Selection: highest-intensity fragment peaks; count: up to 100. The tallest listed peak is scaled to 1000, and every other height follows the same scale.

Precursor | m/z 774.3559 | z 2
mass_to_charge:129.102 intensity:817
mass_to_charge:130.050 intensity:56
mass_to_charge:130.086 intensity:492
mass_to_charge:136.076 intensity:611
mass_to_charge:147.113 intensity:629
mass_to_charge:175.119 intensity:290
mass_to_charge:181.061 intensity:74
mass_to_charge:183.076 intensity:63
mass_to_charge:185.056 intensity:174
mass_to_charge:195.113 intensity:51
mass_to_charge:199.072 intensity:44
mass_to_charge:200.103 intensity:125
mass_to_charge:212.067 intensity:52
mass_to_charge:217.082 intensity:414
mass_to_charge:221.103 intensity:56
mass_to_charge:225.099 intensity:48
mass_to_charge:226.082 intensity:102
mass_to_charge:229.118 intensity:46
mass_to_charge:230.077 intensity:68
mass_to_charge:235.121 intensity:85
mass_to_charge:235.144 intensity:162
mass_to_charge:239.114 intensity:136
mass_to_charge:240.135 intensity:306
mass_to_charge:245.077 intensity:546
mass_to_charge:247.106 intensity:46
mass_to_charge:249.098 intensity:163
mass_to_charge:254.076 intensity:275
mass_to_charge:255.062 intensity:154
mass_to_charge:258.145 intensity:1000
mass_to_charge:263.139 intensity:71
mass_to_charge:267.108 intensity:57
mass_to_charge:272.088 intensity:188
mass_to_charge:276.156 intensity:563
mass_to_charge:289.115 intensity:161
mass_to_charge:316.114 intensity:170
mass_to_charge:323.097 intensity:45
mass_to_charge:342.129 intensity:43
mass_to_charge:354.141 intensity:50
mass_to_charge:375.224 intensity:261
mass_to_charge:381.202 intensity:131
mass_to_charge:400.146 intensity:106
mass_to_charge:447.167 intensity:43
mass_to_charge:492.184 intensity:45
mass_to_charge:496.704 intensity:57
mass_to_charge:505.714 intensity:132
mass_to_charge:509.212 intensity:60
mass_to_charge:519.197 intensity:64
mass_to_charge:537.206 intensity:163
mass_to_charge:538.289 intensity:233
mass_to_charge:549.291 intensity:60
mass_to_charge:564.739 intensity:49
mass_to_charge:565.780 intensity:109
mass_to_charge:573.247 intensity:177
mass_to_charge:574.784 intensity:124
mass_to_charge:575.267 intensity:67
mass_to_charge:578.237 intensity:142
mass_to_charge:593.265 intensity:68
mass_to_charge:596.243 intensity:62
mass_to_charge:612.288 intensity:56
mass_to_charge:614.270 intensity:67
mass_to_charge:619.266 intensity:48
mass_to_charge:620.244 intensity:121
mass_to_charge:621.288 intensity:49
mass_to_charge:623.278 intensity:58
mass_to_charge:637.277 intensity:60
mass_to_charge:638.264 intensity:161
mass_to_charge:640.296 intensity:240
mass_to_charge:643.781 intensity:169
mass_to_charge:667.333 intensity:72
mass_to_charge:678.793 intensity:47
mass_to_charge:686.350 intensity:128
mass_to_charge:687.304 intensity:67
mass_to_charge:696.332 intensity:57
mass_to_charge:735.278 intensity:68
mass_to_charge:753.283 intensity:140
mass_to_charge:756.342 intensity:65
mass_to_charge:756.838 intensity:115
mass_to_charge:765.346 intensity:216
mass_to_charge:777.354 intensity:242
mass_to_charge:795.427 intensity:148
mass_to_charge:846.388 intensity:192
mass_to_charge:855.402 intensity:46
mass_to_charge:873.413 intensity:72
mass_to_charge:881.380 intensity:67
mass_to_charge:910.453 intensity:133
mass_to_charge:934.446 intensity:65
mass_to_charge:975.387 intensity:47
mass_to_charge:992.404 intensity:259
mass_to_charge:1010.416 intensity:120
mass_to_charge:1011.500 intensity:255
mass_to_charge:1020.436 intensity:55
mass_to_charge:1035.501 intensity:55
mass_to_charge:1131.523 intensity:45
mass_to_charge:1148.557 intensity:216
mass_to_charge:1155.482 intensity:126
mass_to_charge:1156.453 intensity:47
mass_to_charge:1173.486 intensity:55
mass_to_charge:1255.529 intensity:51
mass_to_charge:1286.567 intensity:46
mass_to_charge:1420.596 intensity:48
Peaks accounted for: y2-18 (258.15) | y1-18 (129.10) | y1 (147.11) | Y immonium (136.08) | y2 (276.16) | y1-17 (130.09) | internal TD (217.08) | b2-18 (254.08) | y3 (375.22) | b8-18 (992.40) | y8 (1011.50) | y4 (538.29) | p-18^2 (765.35) | y9 (1148.56) | b2 (272.09) | b4 (537.21) | internal YV-28 (235.14) | b2-17 (255.06) | y6 (795.43) | b9-18^2 (578.24) | b6 (753.28) | internal HT (239.11) | y7 (910.45) | b8^2 (505.71) | b9-18 (1155.48) | y9^2 (574.78) | b5-18 (620.24) | b8 (1010.42) | y9-18^2 (565.78) | b3 (400.15) | y5 (667.33) | internal YV (263.14) | b6-18 (735.28) | b7 (881.38) | b4-18 (519.20) | a4 (509.21) | b8-18^2 (496.70) | internal HT-18 (221.10) | a1 (130.05) | b9 (1173.49) | b10-17 (1255.53) | internal HTD (354.14) | b9-17 (1156.45) | internal VE (229.12) | y9-17 (1131.52) | internal TD-18 (199.07)
Candidate: (ac)-DNQHTDKEYVEK
Conf.: 80%
Competing matches: something else (20%)

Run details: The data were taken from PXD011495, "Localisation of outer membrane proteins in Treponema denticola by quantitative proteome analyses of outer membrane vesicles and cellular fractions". The sample was taken from Treponema denticola ATCC 35405. The sample: strain: ATCC 35405. The digest was prepared with trypsin. What were the spectra measured on? Q Exactive.